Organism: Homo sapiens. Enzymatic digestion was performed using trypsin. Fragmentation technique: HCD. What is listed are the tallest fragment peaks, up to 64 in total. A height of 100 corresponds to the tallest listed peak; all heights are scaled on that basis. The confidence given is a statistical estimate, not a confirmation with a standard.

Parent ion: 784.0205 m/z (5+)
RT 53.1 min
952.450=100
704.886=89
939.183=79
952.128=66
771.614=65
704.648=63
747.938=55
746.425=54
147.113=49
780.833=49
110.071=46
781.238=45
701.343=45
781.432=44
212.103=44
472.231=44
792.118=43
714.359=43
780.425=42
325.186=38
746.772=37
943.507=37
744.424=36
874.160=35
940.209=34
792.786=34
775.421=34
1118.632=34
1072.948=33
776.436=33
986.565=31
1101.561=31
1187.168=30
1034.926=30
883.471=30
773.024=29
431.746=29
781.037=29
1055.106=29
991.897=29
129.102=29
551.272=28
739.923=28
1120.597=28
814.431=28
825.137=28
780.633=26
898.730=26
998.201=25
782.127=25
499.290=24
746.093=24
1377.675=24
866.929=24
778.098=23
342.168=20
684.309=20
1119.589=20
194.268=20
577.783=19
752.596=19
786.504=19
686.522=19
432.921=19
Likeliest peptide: PNLM[Oxidation]QTLEGTPVFVHAGPFANIAHGNSSIIADRIALK
Assignment confidence: about even, 60%
What each peak is: y1+ at 147.11; y27+++ at 939.18; b2+ at 212.10; b3+ at 325.19; y1-H2O+ at 129.10; b6-NH3+ at 684.31; imm(H) at 110.07